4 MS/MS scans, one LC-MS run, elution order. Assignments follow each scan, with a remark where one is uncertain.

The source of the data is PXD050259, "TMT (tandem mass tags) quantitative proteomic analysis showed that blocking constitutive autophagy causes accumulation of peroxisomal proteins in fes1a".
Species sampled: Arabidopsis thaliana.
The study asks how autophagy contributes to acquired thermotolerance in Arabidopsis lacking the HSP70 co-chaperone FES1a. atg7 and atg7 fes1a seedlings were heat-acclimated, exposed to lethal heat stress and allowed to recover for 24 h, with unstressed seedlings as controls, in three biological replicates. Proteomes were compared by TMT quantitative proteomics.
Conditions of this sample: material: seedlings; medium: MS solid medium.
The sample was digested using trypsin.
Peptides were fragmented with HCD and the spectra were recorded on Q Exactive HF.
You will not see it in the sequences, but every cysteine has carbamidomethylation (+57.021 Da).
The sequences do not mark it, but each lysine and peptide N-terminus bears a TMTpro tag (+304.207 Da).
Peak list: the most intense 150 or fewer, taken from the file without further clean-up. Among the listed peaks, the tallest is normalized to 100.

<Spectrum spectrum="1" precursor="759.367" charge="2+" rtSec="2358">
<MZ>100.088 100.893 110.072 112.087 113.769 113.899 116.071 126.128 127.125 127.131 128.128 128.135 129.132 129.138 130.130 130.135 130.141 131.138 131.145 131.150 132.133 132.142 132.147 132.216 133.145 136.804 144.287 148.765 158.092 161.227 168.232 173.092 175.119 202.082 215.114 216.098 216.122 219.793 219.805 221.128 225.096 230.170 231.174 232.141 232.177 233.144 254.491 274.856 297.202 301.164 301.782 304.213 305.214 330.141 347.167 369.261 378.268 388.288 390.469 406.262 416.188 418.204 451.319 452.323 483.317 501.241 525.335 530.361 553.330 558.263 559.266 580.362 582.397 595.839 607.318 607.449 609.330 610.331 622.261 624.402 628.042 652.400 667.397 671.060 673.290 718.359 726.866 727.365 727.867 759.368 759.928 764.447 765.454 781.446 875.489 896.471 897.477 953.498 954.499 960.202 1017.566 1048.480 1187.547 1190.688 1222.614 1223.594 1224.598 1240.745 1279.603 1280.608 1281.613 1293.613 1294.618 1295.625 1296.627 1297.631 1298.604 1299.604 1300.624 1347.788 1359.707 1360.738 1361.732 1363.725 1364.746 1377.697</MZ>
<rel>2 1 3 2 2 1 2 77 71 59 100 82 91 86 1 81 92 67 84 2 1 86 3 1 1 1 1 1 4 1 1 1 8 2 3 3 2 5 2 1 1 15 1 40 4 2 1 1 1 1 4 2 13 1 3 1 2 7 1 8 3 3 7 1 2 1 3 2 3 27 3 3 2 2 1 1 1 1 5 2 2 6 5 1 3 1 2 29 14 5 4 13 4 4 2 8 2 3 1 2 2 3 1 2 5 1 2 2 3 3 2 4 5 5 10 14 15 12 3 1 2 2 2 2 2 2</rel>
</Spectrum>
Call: TFVEN(deam)GM(ox)ADGR (90%)
Chemical formula: C57[13C]7H101N15[15N]2O23S
Calculated mass: 1516.7152 Da
Measured neutral mass: 1516.719 Da
Peak annotations:
128.128,tag reporter
130.141,tag reporter
129.132,tag reporter
129.138,tag reporter
132.142,tag reporter
131.145,tag reporter
128.135,tag reporter
130.135,tag reporter
126.128,tag reporter
127.125,tag reporter
131.138,tag reporter
127.131,tag reporter
232.141,y(2)
727.365,p-CH4SO²⁺
558.263,y(6)-CH4SO
727.867,p-CH4SO²⁺ M+1
305.214,intact tag
175.119,y(1)
896.471,b(5)
406.262,b(1)
652.400,b(3)
759.368,p²⁺
622.261,y(6)
158.092,y(1)-NH3
781.446,b(4)
953.498,b(6)
559.266,y(6)-CH4SO M+1
132.147,tag reporter
215.114,y(2)-NH3
673.290,y(7)-CH4SO
525.335,a(2)
418.204,y(4)
553.330,b(2)
347.167,y(3)
378.268,a(1)
233.144,y(2) M+1
624.402,a(3)
897.477,b(5) M+1
131.150,tag reporter
112.087,Imm-R-NH3
132.133,tag reporter
501.241,y(5)-CH4SO
330.141,y(3)-NH3
954.499,b(6) M+1
133.145,tag reporter
130.130,tag reporter

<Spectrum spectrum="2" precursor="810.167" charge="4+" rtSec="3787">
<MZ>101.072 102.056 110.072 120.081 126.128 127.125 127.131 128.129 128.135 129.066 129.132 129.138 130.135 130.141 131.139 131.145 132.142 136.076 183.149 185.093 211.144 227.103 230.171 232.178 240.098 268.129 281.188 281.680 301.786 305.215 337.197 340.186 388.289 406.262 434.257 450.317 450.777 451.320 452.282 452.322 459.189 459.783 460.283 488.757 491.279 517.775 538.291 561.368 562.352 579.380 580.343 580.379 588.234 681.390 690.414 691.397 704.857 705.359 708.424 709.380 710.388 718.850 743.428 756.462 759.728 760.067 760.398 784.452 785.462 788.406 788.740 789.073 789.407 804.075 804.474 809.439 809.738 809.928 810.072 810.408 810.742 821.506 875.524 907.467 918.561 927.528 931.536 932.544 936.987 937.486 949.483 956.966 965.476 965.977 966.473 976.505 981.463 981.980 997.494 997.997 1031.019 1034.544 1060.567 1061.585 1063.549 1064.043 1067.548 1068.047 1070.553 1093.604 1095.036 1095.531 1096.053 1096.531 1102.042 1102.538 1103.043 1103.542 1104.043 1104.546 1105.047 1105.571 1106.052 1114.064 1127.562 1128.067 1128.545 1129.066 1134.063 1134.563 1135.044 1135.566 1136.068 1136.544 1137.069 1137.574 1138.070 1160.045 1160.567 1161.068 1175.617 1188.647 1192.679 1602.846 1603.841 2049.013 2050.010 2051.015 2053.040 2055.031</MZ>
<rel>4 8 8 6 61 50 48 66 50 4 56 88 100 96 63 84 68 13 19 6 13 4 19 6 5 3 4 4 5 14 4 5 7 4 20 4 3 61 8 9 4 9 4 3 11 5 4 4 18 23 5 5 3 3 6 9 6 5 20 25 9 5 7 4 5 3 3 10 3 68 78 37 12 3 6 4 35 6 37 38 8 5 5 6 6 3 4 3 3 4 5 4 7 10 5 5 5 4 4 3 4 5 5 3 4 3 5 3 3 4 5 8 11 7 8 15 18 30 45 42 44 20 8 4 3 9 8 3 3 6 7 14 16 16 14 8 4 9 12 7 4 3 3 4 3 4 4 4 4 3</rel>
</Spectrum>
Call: FQEPSTVVGESHPM(ox)DVEEPLEQK selected as M+1 (99%)
Chemical formula: C129[13C]14H224N30[15N]4O48S
Calculated mass: 3235.6204 Da
Measured neutral mass: 3236.639 Da (M+1 peak)
Peak annotations:
130.135,tag reporter
130.141,tag reporter
129.138,tag reporter
131.145,tag reporter
132.142,tag reporter
128.129,tag reporter
131.139,tag reporter
126.128,tag reporter
451.320,y(1)
129.132,tag reporter
127.125,tag reporter
128.135,tag reporter
127.131,tag reporter
709.380,b(3)
579.380,y(2)
708.424,y(3)
562.352,y(2)-NH3
305.215,intact tag
452.322,y(1) M+1
1160.045,b(18)²⁺
691.397,y(3)-NH3
459.783,y(5)²⁺
710.388,b(3) M+1
102.056,Imm-E
1095.531,b(17)²⁺
452.282,b(1)
110.072,Imm-H
120.081,Imm-F
918.561,y(5)
804.474,y(4)-NH3
690.414,y(3)-H2O
580.343,b(2)
976.505,b(6)-H2O
821.506,y(4)
580.379,y(2) M+1
981.463,b(15)²⁺
340.186,int. EPL
281.680,y(2)-NH3²⁺
561.368,y(2)-H2O
459.189,int. PM(ox)DV
1175.617,b(8)-NH3
101.072,Imm-Q
460.283,y(5)²⁺ M+1
681.390,a(3)
588.234,int. PM(ox)DVE
450.777,y(5)-H2O²⁺

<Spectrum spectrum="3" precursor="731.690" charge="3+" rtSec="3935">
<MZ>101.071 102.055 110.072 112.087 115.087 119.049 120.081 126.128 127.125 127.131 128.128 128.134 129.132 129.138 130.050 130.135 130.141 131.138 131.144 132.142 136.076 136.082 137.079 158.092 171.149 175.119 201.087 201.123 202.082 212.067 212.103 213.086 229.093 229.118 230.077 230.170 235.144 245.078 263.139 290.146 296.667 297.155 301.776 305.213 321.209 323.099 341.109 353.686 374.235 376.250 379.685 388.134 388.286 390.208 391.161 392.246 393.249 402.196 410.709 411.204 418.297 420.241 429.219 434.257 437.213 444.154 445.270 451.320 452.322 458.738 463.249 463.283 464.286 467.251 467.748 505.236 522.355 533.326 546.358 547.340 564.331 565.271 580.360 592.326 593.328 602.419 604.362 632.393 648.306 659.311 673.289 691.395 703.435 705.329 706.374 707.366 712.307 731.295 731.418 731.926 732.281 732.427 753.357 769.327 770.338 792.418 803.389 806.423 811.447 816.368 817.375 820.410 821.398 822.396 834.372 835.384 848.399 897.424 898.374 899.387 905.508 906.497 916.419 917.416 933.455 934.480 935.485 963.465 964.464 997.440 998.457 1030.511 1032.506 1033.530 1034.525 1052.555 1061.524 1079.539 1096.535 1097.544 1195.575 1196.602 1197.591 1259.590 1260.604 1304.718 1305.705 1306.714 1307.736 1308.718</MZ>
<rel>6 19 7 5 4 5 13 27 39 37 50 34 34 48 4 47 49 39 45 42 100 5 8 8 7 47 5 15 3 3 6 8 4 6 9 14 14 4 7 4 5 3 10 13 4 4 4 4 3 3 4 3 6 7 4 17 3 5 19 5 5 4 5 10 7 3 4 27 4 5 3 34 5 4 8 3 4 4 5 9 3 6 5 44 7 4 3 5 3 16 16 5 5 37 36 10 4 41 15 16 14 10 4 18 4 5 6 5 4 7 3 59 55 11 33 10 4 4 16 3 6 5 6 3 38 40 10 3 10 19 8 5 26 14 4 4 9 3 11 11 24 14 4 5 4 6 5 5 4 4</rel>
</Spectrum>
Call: SAENN(deam)LYVVEGM(ox)QFDR (75%)
Measured neutral mass: 2192.048 Da
Peak annotations:
136.076,Imm-Y
821.398,b(5)
128.128,tag reporter
130.141,tag reporter
129.138,tag reporter
130.135,tag reporter
175.119,y(1)
131.144,tag reporter
592.326,b(3)
132.142,tag reporter
934.480,b(6)
131.138,tag reporter
127.125,tag reporter
705.329,y(6)-CH4SO
127.131,tag reporter
706.374,b(4)
463.283,b(2)
128.134,tag reporter
129.132,tag reporter
834.372,y(7)-CH4SO
126.128,tag reporter
1032.506,y(9)-CH4SO
1195.575,y(10)-CH4SO
997.440,y(8)
102.055,Imm-E
769.327,y(6)
392.246,b(1)
898.374,y(7)
1196.602,b(8)
305.213,intact tag
120.081,Imm-F
822.396,b(5) M+1
935.485,b(6) M+1
158.092,y(1)-NH3
137.079,Imm-Y M+1
593.328,b(3) M+1
437.213,y(3)
803.389,b(5)-H2O
101.071,Imm-Q
565.271,y(4)
464.286,b(2) M+1
112.087,Imm-R-NH3
445.270,b(2)-H2O
391.161,int. QFD
290.146,y(2)
712.307,y(5)
648.306,y(5)-CH4SO
1079.539,b(7)-H2O
564.331,a(3)
393.249,b(1) M+1

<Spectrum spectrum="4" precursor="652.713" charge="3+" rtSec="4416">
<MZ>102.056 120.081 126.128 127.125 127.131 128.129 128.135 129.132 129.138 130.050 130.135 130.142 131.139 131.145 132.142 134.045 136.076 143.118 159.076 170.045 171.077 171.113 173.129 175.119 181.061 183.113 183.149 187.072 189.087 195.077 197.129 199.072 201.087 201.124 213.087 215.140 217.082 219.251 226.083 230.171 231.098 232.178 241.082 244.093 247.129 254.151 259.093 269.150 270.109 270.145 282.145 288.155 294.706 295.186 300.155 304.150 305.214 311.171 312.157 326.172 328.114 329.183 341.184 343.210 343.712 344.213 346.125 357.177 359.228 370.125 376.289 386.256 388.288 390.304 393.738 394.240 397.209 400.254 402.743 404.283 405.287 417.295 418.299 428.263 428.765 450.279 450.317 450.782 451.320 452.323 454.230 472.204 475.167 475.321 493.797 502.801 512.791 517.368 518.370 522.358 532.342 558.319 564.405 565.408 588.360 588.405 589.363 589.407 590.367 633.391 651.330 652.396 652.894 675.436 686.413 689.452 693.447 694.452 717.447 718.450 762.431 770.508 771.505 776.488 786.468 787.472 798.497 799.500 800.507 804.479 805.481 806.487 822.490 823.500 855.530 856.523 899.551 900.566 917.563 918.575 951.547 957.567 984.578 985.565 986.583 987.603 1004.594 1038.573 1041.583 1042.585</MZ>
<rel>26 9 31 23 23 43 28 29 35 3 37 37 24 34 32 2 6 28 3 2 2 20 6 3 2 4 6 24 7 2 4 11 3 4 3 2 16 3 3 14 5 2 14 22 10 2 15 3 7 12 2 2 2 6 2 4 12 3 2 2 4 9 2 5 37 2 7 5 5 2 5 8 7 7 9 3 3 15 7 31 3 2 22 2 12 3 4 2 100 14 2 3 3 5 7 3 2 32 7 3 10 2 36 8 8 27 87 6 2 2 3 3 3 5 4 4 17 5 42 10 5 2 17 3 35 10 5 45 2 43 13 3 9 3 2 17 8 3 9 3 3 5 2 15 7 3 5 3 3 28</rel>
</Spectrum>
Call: VIAESLSEEEIK selected as M+1 (99%)
Chemical formula: C74[13C]14H149N15[15N]4O29
Calculated mass: 1954.1120 Da
Measured neutral mass: 1955.117 Da (M+1 peak)
Peak annotations:
451.320,y(1)
804.479,b(5)
128.129,tag reporter
717.447,b(4)
130.135,tag reporter
130.142,tag reporter
564.405,y(2)
786.468,b(5)-H2O
129.138,tag reporter
131.145,tag reporter
132.142,tag reporter
517.368,b(2)
126.128,tag reporter
404.283,b(1)
129.132,tag reporter
128.135,tag reporter
588.405,b(3)
102.056,Imm-E
131.139,tag reporter
127.125,tag reporter
127.131,tag reporter
693.447,y(3)
452.323,y(1) M+1
805.481,b(5) M+1
270.145,int. SLS-H2O
305.214,intact tag
718.450,b(4) M+1
787.472,b(5)-H2O M+1
822.490,y(4)
917.563,b(6)
565.408,y(2) M+1
899.551,b(6)-H2O
986.583,b(7)-H2O
346.125,int. SEE
518.370,b(2) M+1
402.743,y(4)-H2O²⁺
589.407,b(3) M+1
376.289,a(1)
1004.594,b(7)
675.436,y(3)-H2O
694.452,y(3) M+1
328.114,int. SEE-H2O
689.452,a(4)
405.287,b(1) M+1
1038.573,y(6)
823.500,y(4) M+1
475.167,int. SEEE
806.487,b(5) M+2
776.488,a(5)
288.155,int. SLS